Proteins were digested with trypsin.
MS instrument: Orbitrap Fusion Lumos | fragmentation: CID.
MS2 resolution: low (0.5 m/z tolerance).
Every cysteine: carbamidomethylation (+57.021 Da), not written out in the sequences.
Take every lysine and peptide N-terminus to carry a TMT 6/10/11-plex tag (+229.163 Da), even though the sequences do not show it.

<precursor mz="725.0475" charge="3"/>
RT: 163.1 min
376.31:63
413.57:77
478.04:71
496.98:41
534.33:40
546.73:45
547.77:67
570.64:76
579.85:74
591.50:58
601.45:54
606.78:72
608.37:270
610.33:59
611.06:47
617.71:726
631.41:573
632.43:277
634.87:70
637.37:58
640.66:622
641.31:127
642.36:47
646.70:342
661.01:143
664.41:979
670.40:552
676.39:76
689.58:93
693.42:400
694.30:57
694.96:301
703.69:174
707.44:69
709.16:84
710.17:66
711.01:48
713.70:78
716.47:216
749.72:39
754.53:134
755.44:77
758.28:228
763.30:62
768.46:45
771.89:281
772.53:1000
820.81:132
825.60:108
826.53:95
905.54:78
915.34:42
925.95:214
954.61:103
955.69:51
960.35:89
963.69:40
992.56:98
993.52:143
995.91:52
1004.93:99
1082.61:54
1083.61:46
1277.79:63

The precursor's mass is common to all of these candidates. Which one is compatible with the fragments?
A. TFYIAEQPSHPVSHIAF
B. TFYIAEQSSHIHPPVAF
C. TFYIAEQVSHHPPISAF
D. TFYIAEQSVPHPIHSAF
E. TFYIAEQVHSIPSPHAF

Candidate C: TFYIAEQVSHHPPISAF. b and y ions that find a matching peak: 10 for A, 10 for B, 20 for C, 12 for D and 14 for E.

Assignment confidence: 99%
Peak annotations: 617.71 = b14(3+), 631.41 = y6, 670.40 = b16(3+), 646.70 = b15(3+), 771.89 = b11(2+), 632.43 = y6+i, 925.95 = b14(2+), 703.69 = b10(2+), 754.53 = b4, 820.81 = b12(2+), 641.31 = b3, 825.60 = b5, 954.61 = b6, 1004.93 = b16(2+), 992.56 = y9, 960.35 = b15-H2O(2+), 905.54 = y8, 755.44 = b4+i, 634.87 = b9(2+), 610.33 = y11(2+), 591.50 = b8(2+), 1082.61 = b7, 955.69 = b6+i, 642.36 = b3+i, 1083.61 = b7+i, 768.46 = y7, 496.98 = y9(2+), 534.33 = y5